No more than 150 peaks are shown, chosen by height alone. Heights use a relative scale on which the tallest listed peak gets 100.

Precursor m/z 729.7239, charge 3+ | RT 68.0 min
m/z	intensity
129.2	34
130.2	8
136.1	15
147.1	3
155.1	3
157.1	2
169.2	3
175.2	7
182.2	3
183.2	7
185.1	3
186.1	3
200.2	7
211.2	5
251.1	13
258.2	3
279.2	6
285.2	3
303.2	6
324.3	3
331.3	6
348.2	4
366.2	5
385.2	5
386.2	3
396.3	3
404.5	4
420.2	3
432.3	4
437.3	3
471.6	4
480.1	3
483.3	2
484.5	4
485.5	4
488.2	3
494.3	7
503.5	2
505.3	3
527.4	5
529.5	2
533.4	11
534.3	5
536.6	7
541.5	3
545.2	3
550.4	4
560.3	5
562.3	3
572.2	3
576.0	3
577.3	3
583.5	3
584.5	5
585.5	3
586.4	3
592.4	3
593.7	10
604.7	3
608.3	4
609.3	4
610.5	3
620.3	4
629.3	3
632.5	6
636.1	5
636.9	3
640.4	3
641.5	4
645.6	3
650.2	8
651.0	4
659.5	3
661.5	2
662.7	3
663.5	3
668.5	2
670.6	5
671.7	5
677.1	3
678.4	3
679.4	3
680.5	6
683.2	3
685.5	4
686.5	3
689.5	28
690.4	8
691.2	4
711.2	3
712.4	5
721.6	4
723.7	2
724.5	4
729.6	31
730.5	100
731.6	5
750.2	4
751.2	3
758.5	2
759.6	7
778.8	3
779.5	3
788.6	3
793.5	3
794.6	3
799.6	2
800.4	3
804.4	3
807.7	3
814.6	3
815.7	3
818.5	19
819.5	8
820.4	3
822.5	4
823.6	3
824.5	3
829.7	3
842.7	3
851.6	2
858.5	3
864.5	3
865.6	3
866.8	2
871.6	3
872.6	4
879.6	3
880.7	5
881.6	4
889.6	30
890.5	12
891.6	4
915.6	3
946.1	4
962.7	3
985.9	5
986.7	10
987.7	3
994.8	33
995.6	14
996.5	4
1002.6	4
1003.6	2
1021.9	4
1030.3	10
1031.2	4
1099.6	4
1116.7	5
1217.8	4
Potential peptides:
#1 KAPILFHYTNLAEGVTEQR (99%)
Mods: none
Chemical formula: C99H155N27O29
Bond coverage: 16 of 18
Precursor neutral mass: 2186.150 Da
Ion assignments: y17^2 = 994.8; y15^2 or y8 = 889.6; y6 = 689.5; y7 = 818.5; immonium Y = 136.1; y4 = 533.4; y18^2 = 1030.3; b10^2 or y15^3 = 593.7; y7 13C = 819.5; b11^2 = 650.2; y6 13C = 690.4; b2 = 200.2; y13^2 = 759.6; y1 = 175.2; b2-NH3 = 183.2; b9^2 = 536.6; b3-H2O = 279.2; y2 = 303.2; y5 = 632.5; y4 13C = 534.3; y10 = 1116.7; b6 = 670.6; y9 = 1002.6; b13^2 = 750.2; b12^2 = 685.5; y11 = 1217.8; y3 = 432.3; y16^2 = 946.1; b7^2 = 404.5; y7-H2O = 800.4; b2-H2O = 182.2; y2-H2O = 285.2; y9 13C = 1003.6

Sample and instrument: Protease: trypsin. Run on Orbitrap Fusion, fragmented with HCD. Low-resolution MS/MS; allow 0.5 m/z on fragment masses.